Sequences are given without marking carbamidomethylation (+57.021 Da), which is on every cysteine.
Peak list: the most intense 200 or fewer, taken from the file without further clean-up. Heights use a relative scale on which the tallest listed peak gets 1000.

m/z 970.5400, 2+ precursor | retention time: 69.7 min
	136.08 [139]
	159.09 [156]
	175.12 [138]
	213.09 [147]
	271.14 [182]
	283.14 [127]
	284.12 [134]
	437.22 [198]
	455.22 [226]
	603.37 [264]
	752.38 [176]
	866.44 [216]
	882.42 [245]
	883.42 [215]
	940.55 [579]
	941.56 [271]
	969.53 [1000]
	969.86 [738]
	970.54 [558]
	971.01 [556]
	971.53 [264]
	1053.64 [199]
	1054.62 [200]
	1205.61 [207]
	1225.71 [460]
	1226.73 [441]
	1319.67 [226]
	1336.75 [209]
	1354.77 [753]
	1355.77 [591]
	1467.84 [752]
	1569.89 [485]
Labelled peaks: 603.37 y5, 940.55 y8, 1053.64 y9, 1225.71 y11, 1354.77 y12, 1467.84 y13, 271.14 b3, 1336.75 y12-H2O, 455.22 b5-H2O, 970.54 p²⁺, 941.56 y8 isotope, 1226.73 y11 isotope, 1355.77 y12 isotope
Match: AAQTTIETAIHSLIETLK
Probability correct: 0.90
Modifications: none | Precursor error: +1.5 ppm | Matched intensity: 50% | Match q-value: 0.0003 | Species: Homo sapiens | Precursor neutral mass: 1939.065 Da

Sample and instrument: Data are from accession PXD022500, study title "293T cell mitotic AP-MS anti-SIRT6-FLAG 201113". The sample was sourced from Homo sapiens. Sample details: strain: HEK293T; material: cells; treatment: paclitaxel (mitotic arrest); time: mitosis; medium: DMEM with 10% fetal bovine serum; extract: anti-FLAG immunoprecipitation, in-gel digest. Peptides were produced with trypsin as the protease. The instrument was Q Exactive HF, and the fragmentation method was HCD.